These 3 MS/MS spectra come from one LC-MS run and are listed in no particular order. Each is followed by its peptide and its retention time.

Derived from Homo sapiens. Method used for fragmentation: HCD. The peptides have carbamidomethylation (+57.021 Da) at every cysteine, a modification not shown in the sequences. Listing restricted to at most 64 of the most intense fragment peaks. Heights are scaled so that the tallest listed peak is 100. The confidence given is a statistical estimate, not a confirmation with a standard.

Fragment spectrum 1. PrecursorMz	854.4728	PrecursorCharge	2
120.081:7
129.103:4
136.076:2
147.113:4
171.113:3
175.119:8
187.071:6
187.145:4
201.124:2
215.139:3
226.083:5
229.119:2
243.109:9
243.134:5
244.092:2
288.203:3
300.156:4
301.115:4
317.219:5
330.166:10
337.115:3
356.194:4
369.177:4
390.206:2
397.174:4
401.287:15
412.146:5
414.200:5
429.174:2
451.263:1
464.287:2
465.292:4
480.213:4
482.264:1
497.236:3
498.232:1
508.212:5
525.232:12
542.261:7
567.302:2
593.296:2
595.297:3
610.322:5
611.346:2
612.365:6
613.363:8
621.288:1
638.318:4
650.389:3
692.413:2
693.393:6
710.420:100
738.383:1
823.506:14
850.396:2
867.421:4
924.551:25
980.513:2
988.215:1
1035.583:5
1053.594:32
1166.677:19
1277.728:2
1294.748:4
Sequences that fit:
1. LGENQLETLPPDLLR (good)
Peak identities: 175.119 is y_1; 288.203 is y_2; 401.287 is y_3; 613.363 is y_5; 710.420 is y_6; 823.506 is y_7; 924.551 is y_8; 1053.594 is y_9; 1166.677 is y_10; 1294.748 is y_11; 171.113 is b_2; 300.156 is b_3; 414.200 is b_4; 542.261 is b_5; 692.413 is y_6-18; 693.393 is y_6-17; 1035.583 is y_9-18; 397.174 is b_4-17; 525.232 is b_5-17; 638.318 is b_6-17; 867.421 is b_8-18; 980.513 is b_9-18; 187.071 is int(GE); 187.145 is int(TL-28); 201.124 is int(DL-28); 215.139 is int(TL); 226.083 is int(EN-18); 229.119 is int(DL); 243.109 is int(NQ); 243.134 is int(LE); 244.092 is int(EN); 301.115 is int(GEN); 356.194 is int(NQL); 429.174 is int(GENQ)
Recorded at 54.2 min

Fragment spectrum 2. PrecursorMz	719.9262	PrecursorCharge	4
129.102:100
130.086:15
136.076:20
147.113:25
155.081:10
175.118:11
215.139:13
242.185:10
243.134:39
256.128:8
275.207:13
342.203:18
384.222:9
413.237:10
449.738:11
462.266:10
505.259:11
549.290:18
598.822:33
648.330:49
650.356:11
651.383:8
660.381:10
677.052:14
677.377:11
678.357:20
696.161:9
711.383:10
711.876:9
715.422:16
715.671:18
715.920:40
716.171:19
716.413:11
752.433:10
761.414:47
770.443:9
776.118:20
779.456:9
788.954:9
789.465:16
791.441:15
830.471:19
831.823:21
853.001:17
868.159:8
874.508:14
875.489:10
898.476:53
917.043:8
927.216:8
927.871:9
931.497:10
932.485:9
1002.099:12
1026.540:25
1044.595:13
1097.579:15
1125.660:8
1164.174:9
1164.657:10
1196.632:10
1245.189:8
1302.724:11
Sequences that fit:
1. PGTKMIFVGIKKKEERADLIAYLKK (firm)
Peak identities: 147.113 is y_1; 275.207 is y_2; 660.381 is y_11(2+); 788.954 is y_13(2+); 853.001 is y_14(2+); 917.043 is y_15(2+); 1002.099 is y_17(2+); 831.823 is y_21(3+); 874.508 is y_22(3+); 927.216 is y_24(3+); 155.081 is b_2; 256.128 is b_3; 384.222 is b_4; 931.497 is b_9; 1044.595 is b_10; 779.456 is b_14(2+); 677.052 is b_18(3+); 752.433 is b_20(3+); 776.118 is b_21(3+); 1245.189 is b_22(2+); 830.471 is b_22(3+); 868.159 is b_23(3+); 129.102 is y_1-18; 130.086 is y_1-17; 1302.724 is y_11-17; 651.383 is y_11-18(2+); 770.443 is b_14-18(2+); 715.422 is precursor-18(4+); 715.671 is precursor-17(4+); 342.203 is int(DLI); 413.237 is int(ADLI); 136.076 is imm(Y); 715.920 is precursor-17(4+) isotope; 716.171 is precursor-17(4+) 2nd isotope
Recorded at 45.0 min

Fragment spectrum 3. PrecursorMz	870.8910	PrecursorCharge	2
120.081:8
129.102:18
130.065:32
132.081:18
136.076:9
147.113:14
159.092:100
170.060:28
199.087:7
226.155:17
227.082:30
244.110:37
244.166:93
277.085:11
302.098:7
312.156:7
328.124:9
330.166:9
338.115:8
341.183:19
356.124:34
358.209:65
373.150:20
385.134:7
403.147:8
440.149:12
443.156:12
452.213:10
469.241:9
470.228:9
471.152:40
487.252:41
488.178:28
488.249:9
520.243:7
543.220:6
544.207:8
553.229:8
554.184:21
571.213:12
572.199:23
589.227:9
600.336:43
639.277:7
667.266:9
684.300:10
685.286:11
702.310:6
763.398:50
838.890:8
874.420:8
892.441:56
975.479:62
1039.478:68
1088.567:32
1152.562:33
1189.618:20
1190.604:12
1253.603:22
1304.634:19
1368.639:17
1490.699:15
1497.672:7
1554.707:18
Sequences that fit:
1. WGEDTLM(ox)EYLENPK (firm)
Peak identities: 147.113 is y_1; 244.166 is y_2; 358.209 is y_3; 487.252 is y_4; 600.336 is y_5; 763.398 is y_6; 892.441 is y_7; 1039.478 is y_8; 520.243 is y_8(2+); 1152.562 is y_9; 1253.603 is y_10; 1368.639 is y_11; 1497.672 is y_12; 1554.707 is y_13; 244.110 is b_2; 373.150 is b_3; 488.178 is b_4; 589.227 is b_5; 702.310 is b_6; 129.102 is y_1-18; 226.155 is y_2-18; 341.183 is y_3-17; 469.241 is y_4-18; 470.228 is y_4-17; 975.479 is y_8-64; 1088.567 is y_9-64; 1189.618 is y_10-64; 1304.634 is y_11-64; 1490.699 is y_13-64; 571.213 is b_5-18; 684.300 is b_6-18; 838.890 is precursor-64(2+); 277.085 is int(M(ox)E); 302.098 is int(GED); 312.156 is int(DTL-18); 330.166 is int(DTL); 403.147 is int(GEDT); 440.149 is int(M(ox)EY); 553.229 is int(LM(ox)EY); 136.076 is imm(Y); 159.092 is imm(W)
Recorded at 57.5 min